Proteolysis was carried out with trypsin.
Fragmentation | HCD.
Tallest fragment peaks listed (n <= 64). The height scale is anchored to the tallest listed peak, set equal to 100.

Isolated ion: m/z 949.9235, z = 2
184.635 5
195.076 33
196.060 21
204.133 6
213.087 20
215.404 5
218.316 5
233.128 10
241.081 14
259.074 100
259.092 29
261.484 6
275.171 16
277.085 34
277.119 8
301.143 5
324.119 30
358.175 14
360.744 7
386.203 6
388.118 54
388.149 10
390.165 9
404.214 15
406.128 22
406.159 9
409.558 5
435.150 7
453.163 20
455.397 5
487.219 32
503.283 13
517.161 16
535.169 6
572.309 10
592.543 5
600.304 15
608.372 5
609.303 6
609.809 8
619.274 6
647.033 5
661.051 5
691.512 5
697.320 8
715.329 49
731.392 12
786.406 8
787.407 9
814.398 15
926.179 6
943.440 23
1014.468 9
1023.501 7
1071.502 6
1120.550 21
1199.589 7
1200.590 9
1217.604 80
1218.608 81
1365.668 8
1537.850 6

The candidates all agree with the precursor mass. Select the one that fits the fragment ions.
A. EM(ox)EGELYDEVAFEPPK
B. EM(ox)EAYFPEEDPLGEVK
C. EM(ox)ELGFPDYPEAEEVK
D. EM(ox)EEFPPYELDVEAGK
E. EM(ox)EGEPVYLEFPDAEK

D, sequence EM(ox)EEFPPYELDVEAGK. Match counts for b and y ions: 2 for A, 2 for B, 2 for C, 12 for D and 2 for E.

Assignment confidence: almost certain
Identified fragments: 204.133 = y2, 213.087 = b2-CH4SO, 241.081 = internal-EE-H2O, 259.074 = b2-H2O, 259.092 = internal-EE, 275.171 = y3, 277.085 = b2, 277.119 = internal-EF, 358.175 = internal-PPY, 386.203 = y4-H2O, 388.118 = b3-H2O, 388.149 = internal-EEF-H2O, 390.165 = internal-PYE, 404.214 = y4, 406.128 = b3, 406.159 = internal-EEF, 487.219 = internal-PPYE, 503.283 = y5, 517.161 = b4-H2O, 535.169 = b4, 600.304 = y6-H2O, 609.303 = y11++, 609.809 = y11++ isotope, 715.329 = internal-PPYELD, 731.392 = y7, 1023.501 = y9, 1120.550 = y10, 1199.589 = y11-H2O, 1200.590 = y11-H2O isotope, 1217.604 = y11, 1218.608 = y11 isotope